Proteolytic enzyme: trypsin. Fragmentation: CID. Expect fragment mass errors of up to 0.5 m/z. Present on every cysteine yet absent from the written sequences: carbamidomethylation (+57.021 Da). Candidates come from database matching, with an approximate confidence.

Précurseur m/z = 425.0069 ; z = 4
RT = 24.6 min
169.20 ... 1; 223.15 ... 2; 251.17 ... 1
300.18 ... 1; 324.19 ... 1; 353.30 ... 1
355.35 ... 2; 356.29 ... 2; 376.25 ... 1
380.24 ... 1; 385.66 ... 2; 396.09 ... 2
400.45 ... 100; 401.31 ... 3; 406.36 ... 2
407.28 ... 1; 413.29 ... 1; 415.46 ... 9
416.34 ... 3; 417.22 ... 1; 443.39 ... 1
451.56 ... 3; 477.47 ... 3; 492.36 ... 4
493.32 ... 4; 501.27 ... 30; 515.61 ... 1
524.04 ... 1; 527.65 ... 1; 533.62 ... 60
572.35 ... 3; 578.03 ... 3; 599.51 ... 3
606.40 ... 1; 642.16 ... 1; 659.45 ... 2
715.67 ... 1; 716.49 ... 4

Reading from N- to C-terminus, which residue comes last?
Lysine, K.

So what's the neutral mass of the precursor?
Take the m/z, subtract 1.00728, multiply what remains by 4, and you get 1695.998 Da.

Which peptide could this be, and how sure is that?
VPAFKPGKALKDAVAGK (firm)

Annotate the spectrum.
b4 at 415.46 | b4 iso1 at 416.34 | y14^3 at 477.47 | y10^2 or y15^3 at 501.27 | y16^3 at 533.62 | y12^2 at 578.03

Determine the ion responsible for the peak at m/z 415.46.
m/z 415.46 is due to b4, that is, the first 4 residues (VPAF), charge 1+.

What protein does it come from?
DNA-binding protein HU 1 (hbs, P08821), residues 76 to 92.

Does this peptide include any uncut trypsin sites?
The chain stayed uncut after K8 and K11, which makes 2.